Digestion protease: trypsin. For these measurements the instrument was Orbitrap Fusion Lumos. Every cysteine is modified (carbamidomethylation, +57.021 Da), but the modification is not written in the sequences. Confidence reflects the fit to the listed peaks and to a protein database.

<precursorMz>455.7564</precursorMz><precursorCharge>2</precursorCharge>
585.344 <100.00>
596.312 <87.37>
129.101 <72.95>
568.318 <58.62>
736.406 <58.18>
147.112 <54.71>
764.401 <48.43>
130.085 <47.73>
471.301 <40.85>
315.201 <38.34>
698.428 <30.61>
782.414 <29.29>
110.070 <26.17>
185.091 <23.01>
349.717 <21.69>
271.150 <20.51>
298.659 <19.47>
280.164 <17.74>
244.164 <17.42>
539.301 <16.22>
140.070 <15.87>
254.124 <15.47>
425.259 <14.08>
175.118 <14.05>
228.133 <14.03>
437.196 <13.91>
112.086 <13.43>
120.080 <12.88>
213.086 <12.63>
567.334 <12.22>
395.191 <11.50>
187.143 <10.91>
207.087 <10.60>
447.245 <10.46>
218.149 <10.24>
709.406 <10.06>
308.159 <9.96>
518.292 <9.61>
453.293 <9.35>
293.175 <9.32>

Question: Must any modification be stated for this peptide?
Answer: Yes. What should be reported: cyclisation to pyroglutamate on the N-terminus.

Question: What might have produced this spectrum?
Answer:
* (-17.03)-QTLNRPAK - very strong

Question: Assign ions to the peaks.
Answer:
imm. R-NH3: 112.086
y1-H2O: 129.101
y1-NH3: 130.085
y1: 147.112
a2: 185.091
b2: 213.086
y2: 218.149
int LN: 228.133
int NR: 271.150
y5^2: 293.175
b5^2: 298.659
b3-H2O: 308.159
y3: 315.201
y6^2: 349.717
precursor-NH3^2: 447.245
y4-H2O: 453.293
y4: 471.301
y5-NH3: 568.318
y5: 585.344
b5: 596.312
y6: 698.428
a7: 736.406
b7: 764.401

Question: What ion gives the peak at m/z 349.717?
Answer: Peak at m/z 349.717, assigned y6^2: the last 6 residues (LNRPAK), charge 2+.

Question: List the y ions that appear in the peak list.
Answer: y1, y2, y3, y4, y5 and y6.